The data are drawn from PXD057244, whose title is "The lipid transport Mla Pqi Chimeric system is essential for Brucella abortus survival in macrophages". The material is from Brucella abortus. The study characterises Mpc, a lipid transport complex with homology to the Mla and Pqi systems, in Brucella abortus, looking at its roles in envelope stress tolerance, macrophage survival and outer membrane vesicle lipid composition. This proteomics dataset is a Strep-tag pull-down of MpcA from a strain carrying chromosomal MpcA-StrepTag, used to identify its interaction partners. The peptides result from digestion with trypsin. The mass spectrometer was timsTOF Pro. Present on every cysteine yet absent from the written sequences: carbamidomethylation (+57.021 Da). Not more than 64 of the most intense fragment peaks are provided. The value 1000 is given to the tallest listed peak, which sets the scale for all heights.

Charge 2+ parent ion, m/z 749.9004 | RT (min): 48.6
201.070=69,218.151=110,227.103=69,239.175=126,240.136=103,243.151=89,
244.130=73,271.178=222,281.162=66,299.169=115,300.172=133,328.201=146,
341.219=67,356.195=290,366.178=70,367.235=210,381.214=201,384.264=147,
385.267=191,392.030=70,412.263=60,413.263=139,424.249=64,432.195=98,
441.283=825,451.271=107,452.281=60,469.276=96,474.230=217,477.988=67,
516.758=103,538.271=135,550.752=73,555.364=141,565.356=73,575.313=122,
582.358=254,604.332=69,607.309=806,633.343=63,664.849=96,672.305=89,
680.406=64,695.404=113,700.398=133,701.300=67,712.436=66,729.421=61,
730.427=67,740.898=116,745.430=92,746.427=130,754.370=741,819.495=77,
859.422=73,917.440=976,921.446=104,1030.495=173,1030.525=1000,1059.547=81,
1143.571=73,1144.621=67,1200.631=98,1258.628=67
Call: GLAGGLLYFPEYAK
ID confidence: very high, 99%
PTMs: none | Formula: C73H107N15O19 | Calculated mass: 1497.7868 Da | Bonds covered: 9 of 13 | From protein: Choloylglycine hydrolase family protein (BruAb1_1463, Q57C43) | Position in protein: 112-125 | Protein's organism: Brucella abortus | Measured neutral mass: 1497.786 Da
Peaks accounted for: 1030.53 [y8], 917.44 [y7], 441.28 [a6], 607.31 [y5], 754.37 [y6], 356.20 [b5], 582.36 [b7], 271.18 [a4], 381.21 [y3], 740.90 [precursor-18^2], 299.17 [b4], 218.15 [y2], 451.27 [b6-18], 1200.63 [y10], 469.28 [b6], 664.85 [y12^2], 745.43 [b8], 227.10 [internal PE], 341.22 [internal GGLL], 281.16 [b4-18]